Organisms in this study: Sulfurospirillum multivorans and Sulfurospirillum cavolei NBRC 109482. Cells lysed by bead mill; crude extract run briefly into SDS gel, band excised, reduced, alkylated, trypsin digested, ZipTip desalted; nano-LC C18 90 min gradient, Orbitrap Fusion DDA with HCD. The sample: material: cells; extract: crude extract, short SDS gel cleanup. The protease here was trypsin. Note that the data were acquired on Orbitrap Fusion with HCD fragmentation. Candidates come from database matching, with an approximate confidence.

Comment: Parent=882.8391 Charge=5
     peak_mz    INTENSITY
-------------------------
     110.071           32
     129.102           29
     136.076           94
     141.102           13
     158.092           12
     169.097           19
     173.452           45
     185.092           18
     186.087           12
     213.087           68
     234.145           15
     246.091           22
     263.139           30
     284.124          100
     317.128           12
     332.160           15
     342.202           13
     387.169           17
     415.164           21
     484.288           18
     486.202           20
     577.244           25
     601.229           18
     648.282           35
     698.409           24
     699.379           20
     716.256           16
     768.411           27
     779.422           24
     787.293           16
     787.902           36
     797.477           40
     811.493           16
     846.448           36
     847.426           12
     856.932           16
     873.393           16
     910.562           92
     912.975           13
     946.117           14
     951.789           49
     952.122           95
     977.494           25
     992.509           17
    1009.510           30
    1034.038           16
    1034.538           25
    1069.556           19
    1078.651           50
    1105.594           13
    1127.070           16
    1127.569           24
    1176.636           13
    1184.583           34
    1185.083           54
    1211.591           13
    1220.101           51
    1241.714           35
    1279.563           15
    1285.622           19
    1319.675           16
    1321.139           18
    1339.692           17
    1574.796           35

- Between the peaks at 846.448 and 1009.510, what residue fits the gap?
  The observed gap, 163.062, agrees with the residue mass of tyrosine (Y), 163.063.

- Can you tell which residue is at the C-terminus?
  K = lysine.

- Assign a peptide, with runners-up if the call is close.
  VKVELEVLPAYMNAPDAMADDAIEIHPGTPNVYFTNHISK (confidence 0.99)

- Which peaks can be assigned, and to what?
  imm(H) at 110.071, y1-H2O at 129.102, imm(Y) at 136.076, internal PA-CO at 141.102, internal NA-CO at 158.092, internal PA at 169.097, internal PD-CO at 185.092, internal NA at 186.087, internal PD at 213.087, y2 at 234.145, internal MN at 246.091, internal VY at 263.139, internal APD at 284.124, internal MNA at 317.128, internal PAY at 332.160, internal VEL at 342.202, internal PDAM at 415.164, y4 at 484.288, internal PDAMA at 486.202, internal PAYMN at 577.244, internal PDAMAD at 601.229, internal PAYMNA at 648.282, b6 at 698.409, y6 at 699.379, b14++ at 779.422, y14++ at 787.902, b7 at 797.477, y7 at 846.448, y15-H2O++ at 847.426, b8 at 910.562, y16++ at 912.975, y26+++ at 951.789, y26+++ iso1 at 952.122, y17++ at 977.494, y8 at 1009.510, y18++ at 1034.038, y18++ iso1 at 1034.538, y19++ at 1069.556, b10 at 1078.651, y20++ at 1127.070, y20++ iso1 at 1127.569, y21++ at 1184.583, y21++ iso1 at 1185.083, y22-NH3++ at 1211.591, y22++ at 1220.101, b11 at 1241.714, y23++ at 1285.622, y11 at 1319.675, y24++ at 1321.139, y14 at 1574.796